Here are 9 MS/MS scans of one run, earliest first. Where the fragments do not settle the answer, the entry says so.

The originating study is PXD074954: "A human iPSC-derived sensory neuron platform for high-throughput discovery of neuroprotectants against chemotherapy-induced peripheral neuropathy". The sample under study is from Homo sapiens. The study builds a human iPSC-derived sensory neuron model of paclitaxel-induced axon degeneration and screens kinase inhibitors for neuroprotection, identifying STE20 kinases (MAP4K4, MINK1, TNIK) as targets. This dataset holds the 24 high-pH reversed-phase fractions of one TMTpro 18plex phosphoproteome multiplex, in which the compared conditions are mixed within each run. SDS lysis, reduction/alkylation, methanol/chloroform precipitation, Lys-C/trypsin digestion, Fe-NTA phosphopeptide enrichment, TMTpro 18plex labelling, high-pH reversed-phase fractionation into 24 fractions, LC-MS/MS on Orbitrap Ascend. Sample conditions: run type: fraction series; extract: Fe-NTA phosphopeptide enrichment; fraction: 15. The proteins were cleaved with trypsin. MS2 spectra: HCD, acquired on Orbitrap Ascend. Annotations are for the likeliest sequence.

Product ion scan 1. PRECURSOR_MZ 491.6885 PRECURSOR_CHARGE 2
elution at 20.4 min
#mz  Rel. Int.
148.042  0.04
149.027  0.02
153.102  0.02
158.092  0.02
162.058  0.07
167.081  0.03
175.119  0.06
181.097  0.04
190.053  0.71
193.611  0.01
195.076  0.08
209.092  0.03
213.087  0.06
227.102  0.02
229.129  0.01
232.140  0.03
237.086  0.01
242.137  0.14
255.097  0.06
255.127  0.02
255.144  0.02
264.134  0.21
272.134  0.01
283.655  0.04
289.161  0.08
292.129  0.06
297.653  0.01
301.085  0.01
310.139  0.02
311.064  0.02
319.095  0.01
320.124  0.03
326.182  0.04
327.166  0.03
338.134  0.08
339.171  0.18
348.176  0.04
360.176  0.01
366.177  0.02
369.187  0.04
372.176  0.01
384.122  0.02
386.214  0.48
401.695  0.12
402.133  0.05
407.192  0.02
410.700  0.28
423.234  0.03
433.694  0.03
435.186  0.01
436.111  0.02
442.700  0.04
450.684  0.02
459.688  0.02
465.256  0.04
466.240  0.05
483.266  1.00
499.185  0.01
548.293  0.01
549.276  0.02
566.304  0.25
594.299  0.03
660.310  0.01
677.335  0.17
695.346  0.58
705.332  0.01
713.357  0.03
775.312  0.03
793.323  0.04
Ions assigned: no ion series assigned
Leading candidate: not identified
Precursor neutral mass: 981.362 Da

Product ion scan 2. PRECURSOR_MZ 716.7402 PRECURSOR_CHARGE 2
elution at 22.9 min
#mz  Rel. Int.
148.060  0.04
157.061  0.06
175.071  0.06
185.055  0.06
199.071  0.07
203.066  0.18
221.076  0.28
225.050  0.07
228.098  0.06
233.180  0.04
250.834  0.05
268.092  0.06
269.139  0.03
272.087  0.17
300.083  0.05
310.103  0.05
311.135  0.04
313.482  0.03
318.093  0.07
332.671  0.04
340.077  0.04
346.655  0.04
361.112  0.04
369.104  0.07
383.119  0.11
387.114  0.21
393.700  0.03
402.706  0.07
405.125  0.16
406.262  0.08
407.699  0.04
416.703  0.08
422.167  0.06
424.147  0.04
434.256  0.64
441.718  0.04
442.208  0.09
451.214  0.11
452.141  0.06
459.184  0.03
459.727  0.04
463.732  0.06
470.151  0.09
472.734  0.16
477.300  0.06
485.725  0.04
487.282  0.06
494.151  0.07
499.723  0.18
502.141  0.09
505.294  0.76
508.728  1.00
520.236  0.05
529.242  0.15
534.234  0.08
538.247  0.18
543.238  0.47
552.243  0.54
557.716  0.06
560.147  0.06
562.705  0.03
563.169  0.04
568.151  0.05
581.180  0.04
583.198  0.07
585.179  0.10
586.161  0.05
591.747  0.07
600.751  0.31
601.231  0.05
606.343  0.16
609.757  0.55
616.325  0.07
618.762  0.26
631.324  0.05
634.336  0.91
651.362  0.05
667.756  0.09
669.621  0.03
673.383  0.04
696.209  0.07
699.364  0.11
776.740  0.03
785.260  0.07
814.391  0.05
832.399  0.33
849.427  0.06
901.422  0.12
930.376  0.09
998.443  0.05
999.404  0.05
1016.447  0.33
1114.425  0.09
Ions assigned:
- 221.076: y2 +SD
- 434.256: b1 +[TMTpro]-E
- 505.294: b2 +A
- 634.336: b3 +E
- 930.376: b5 +T[Phospho]D
- 203.066: y2-H2O
- 318.093: y3-H2O
- 405.125: y4-H3PO4
- 487.282: b2-H2O
- 616.325: b3-H2O
- 832.399: b5-H3PO4
- 999.404: b6-H3PO4
- 1114.425: b7-H3PO4
- 406.262: a1
- 477.300: a2
- 606.343: a3
- 667.756: prec-H3PO4++
Leading candidate: [TMTpro]-EAET[Phospho]DS[Phospho]DSD [95%]
Modifications: a TMTpro tag on the N-terminus, phosphorylation on T4 and phosphorylation on S6
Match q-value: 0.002
Protein's organism: Homo sapiens
Precursor neutral mass: 1431.466 Da

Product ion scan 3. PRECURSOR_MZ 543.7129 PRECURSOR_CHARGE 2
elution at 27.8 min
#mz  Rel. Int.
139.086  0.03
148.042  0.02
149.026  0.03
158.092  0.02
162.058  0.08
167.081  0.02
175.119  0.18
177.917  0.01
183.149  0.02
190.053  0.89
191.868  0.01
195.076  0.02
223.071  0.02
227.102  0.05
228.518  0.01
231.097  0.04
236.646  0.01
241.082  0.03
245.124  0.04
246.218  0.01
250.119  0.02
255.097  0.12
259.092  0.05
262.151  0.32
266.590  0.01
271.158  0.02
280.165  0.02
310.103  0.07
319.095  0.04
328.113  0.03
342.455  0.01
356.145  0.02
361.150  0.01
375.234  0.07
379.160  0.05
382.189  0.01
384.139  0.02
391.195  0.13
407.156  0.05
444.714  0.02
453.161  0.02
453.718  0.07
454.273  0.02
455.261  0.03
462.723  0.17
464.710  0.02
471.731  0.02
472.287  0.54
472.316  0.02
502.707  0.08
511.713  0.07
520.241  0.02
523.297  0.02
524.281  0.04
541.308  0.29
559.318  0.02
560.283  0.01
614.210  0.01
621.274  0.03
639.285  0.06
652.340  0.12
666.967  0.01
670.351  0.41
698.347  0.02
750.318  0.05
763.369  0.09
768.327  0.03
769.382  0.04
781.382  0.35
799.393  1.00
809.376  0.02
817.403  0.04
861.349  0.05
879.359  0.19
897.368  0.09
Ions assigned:
- 175.119: y1 +R
- 262.151: y2 +S
- 375.234: y3 +L
- 472.287: y4 +P
- 236.646: y4++
- 639.285: y5 +S[Phospho]
- 768.327: y6 +E
- 897.368: y7 +E
- 190.053: b1 +[Acetyl]-M[Oxidation]
- 319.095: b2 +E
- 158.092: y1-NH3
- 245.124: y2-NH3
- 454.273: y4-H2O
- 455.261: y4-NH3
- 541.308: y5-H3PO4
- 621.274: y5-H2O
- 271.158: y5-H3PO4++
- 670.351: y6-H3PO4
- 750.318: y6-H2O
- 799.393: y7-H3PO4
- 879.359: y7-H2O
- 255.097: b2-CH4SO
- 384.139: b3-CH4SO
- 614.210: b5-H3PO4
- 162.058: a1
- 511.713: prec-CH4SO++
- 231.097: internal EE-CO
- 241.082: internal EE-H2O
- 259.092: internal EE
Leading candidate: [Acetyl]-M[Oxidation]EES[Phospho]PLSR [98%]
Modifications: acetylation on the N-terminus, oxidation on M1 and phosphorylation on S4
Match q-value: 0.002
Protein's organism: Homo sapiens
Precursor neutral mass: 1085.411 Da

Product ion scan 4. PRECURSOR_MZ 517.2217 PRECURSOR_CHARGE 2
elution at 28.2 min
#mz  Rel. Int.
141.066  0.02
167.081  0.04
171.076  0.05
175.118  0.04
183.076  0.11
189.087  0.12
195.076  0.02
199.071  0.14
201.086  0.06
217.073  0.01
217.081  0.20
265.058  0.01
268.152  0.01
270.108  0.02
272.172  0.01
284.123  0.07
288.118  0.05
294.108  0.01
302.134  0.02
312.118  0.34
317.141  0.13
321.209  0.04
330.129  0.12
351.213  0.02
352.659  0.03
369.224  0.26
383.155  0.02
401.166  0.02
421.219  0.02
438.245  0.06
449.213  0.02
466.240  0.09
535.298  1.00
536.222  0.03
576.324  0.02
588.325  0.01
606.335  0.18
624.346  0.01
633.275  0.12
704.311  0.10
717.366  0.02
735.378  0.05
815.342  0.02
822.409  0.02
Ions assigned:
- 175.118: y1 +R
- 272.172: y2 +P
- 369.224: y3 +P
- 536.222: y4 +S[Phospho]
- 633.275: y5 +P
- 317.141: y5++
- 704.311: y6 +A
- 352.659: y6++
- 201.086: b2 +[Acetyl]-AS
- 330.129: b3 +E
- 401.166: b4 +A
- 351.213: y3-H2O
- 438.245: y4-H3PO4
- 535.298: y5-H3PO4
- 268.152: y5-H3PO4++
- 606.335: y6-H3PO4
- 735.378: y7-H3PO4
- 815.342: y7-H2O
- 822.409: y8-H3PO4
- 183.076: b2-H2O
- 312.118: b3-H2O
- 383.155: b4-H2O
- 302.134: a3
- 189.087: internal SE-CO
- 199.071: internal SE-H2O
- 217.081: internal SE
- 265.058: internal PS[Phospho]
- 270.108: internal SEA-H2O
- 288.118: internal SEA
Leading candidate: [Acetyl]-ASEAPS[Phospho]PPR [99%]
Modifications: acetylation on the N-terminus and phosphorylation on S6
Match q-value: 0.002
Protein's organism: Homo sapiens
Precursor neutral mass: 1032.429 Da

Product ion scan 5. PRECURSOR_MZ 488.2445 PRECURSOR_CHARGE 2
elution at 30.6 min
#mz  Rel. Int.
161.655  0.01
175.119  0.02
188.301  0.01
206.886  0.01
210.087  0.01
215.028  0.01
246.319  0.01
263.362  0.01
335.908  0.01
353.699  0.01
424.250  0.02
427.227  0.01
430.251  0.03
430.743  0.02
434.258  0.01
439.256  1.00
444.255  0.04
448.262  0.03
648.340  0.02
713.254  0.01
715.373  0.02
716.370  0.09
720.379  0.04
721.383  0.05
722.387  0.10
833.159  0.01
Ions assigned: no ion series assigned
Leading candidate: no peptide assigned
Precursor neutral mass: 974.474 Da

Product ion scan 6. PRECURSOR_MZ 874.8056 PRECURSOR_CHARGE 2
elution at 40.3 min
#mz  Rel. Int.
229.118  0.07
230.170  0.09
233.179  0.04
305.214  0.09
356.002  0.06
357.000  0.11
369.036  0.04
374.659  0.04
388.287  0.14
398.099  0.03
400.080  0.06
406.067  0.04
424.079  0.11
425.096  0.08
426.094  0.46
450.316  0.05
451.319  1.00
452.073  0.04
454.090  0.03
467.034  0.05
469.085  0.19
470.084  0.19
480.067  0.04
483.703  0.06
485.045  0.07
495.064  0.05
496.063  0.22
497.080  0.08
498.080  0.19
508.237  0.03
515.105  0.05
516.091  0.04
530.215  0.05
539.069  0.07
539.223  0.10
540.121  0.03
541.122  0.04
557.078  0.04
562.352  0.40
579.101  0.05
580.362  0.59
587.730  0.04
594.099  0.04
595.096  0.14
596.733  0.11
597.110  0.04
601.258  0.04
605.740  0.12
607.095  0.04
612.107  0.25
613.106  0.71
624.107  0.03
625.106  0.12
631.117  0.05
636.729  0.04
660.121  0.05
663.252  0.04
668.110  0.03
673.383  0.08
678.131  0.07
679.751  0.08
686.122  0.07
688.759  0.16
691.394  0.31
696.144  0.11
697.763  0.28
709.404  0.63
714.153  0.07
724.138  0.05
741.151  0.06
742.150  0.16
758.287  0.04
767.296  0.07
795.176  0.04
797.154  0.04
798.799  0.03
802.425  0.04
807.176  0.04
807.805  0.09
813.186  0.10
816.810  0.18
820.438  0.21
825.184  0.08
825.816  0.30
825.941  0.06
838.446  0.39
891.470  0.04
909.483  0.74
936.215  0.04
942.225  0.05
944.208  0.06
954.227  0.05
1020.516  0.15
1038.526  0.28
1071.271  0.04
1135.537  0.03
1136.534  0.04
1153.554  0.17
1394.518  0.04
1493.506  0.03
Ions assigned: no ion series assigned
Leading candidate: no reliable match
Precursor neutral mass: 1747.597 Da

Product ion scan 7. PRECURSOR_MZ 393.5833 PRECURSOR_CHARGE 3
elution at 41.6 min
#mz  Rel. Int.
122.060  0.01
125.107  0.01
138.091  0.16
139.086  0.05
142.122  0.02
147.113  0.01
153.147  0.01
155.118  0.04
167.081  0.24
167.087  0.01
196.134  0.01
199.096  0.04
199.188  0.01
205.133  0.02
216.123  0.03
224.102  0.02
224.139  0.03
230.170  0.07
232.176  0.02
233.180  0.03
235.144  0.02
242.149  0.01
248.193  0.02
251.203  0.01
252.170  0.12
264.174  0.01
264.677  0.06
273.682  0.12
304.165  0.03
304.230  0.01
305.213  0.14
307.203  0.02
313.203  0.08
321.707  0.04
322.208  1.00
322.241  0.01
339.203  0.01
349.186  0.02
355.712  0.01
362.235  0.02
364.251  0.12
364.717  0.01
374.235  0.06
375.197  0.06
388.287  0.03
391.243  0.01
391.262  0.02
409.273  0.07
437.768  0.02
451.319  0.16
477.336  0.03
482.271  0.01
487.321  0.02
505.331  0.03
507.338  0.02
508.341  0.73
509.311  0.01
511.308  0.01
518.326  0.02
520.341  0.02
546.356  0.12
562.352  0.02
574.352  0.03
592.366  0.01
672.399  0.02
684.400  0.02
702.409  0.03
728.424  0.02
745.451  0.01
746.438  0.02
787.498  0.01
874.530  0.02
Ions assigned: no ion series assigned
Leading candidate: unidentified
Precursor neutral mass: 1177.728 Da

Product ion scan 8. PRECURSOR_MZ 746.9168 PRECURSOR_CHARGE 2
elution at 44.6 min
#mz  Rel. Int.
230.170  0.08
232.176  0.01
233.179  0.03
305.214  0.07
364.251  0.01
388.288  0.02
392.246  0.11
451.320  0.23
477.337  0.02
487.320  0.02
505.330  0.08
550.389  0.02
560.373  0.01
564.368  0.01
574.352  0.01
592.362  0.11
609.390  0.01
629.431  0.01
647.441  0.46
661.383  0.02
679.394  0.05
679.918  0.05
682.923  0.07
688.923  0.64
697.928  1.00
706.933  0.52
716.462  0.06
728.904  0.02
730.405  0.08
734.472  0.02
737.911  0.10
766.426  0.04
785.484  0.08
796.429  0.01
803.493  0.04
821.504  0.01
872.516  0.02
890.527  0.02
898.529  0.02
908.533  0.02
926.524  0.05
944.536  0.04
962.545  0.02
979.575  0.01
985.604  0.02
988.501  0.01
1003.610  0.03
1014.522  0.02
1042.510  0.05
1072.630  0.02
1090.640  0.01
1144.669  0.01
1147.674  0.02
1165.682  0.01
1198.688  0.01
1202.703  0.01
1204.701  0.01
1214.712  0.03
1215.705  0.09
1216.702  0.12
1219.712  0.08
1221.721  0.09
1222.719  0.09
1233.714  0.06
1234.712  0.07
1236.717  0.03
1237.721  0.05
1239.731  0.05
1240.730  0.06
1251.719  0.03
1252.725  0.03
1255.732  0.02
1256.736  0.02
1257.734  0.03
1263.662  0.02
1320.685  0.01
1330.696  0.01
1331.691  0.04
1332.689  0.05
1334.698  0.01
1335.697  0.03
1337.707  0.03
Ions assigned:
- 451.320: y1 +K[TMTpro]
- 550.389: y2 +V
- 647.441: y3 +P
- 988.501: y6 +SSS[Phospho]
- 392.246: b1 +[TMTpro]-S
- 505.330: b2 +L
- 592.362: b3 +S
- 679.394: b4 +S
- 1042.510: b7 +S[Phospho]PV
- 629.431: y3-H2O
- 716.462: y4-H3PO4
- 796.429: y4-H2O
- 803.493: y5-H3PO4
- 890.527: y6-H3PO4
- 1003.610: y7-H3PO4
- 487.320: b2-H2O
- 574.352: b3-H2O
- 661.383: b4-H2O
- 944.536: b7-H3PO4
- 364.251: a1
- 477.337: a2
- 564.368: a3
- 1014.522: a7
- 697.928: prec-H3PO4++
- 737.911: prec-H2O++
- 305.214: tag ion
Leading candidate: [TMTpro]-SLSSS[Phospho]PVK[TMTpro] [98%]
Modifications: a TMTpro tag on the N-terminus, phosphorylation on S5 and a TMTpro tag on K8
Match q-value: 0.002
Protein's organism: Homo sapiens
Precursor neutral mass: 1491.819 Da

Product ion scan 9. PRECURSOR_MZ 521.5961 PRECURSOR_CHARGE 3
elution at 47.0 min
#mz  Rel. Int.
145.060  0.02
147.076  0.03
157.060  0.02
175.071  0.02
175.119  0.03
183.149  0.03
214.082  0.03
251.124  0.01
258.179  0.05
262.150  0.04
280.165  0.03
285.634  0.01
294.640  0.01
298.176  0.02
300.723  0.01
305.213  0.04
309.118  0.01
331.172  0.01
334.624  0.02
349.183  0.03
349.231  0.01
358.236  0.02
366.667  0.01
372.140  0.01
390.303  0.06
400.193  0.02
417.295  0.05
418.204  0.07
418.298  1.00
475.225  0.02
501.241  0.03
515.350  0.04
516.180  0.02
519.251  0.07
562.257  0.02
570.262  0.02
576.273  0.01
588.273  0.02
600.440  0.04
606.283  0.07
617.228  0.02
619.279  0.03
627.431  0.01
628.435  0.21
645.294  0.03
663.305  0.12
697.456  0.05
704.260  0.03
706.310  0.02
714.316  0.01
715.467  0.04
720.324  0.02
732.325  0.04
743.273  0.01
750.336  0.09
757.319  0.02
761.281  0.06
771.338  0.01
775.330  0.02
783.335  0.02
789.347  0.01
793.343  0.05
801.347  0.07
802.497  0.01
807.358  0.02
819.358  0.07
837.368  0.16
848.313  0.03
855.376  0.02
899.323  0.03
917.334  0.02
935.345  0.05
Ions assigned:
- 175.119: y1 +R
- 262.150: y2 +S
- 349.183: y3 +S
- 516.180: y4 +S[Phospho]
- 617.228: y5 +T
- 309.118: y5++
- 704.260: y6 +S
- 761.281: y7 +G
- 848.313: y8 +S
- 935.345: y9 +S
- 418.298: b1 +[TMTpro]-L
- 515.350: b2 +P
- 628.435: b3 +I
- 715.467: b4 +S
- 802.497: b5 +S
- 331.172: y3-H2O
- 418.204: y4-H3PO4
- 519.251: y5-H3PO4
- 606.283: y6-H3PO4
- 663.305: y7-H3PO4
- 743.273: y7-H2O
- 372.140: y7-H2O++
- 750.336: y8-H3PO4
- 837.368: y9-H3PO4
- 917.334: y9-H2O
- 697.456: b4-H2O
- 390.303: a1
- 600.440: a3
- 145.060: internal SG
- 147.076: internal SS-CO
- 157.060: internal SS-H2O
- 175.071: internal SS
- 280.165: internal PIS-H2O
- 298.176: internal PIS
- 305.213: tag ion
Leading candidate: [TMTpro]-LPISSGSTS[Phospho]SSR [70%] or [TMTpro]-LPISSGSTSS[Phospho]SR [25%]
Too few site-determining ions to place the modification firmly.
Protein's organism: Homo sapiens
Precursor neutral mass: 1561.766 Da